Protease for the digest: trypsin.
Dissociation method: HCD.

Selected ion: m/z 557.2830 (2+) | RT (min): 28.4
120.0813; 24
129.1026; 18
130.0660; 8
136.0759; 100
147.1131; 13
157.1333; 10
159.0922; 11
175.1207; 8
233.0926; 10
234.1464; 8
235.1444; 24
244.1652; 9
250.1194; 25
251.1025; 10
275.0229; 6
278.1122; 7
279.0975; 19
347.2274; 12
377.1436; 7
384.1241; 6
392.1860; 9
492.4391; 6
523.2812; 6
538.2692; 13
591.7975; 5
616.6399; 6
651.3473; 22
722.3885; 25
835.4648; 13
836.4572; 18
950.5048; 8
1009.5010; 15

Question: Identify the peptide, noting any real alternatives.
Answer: YDLAIEAYR
Confidence in the match: high

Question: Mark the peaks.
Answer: 175.1207 [y1 +R], 538.2692 [y4 +EAY], 651.3473 [y5 +I], 722.3885 [y6 +A], 835.4648 [y7 +L], 950.5048 [y8 +D], 279.0975 [b2 +YD], 392.1860 [b3 +L], 251.1025 [a2], 136.0759 [imm. Y]

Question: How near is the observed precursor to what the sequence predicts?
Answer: Using the theoretical m/z of 557.2824, one obtains an error of +1.1 ppm.

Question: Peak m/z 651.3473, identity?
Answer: At m/z 651.3473: y5, corresponding to the last 5 residues (IEAYR), charge 1+.

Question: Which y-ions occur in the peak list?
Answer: y1, y4, y5, y6, y7 and y8.

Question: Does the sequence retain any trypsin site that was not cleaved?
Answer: None were missed.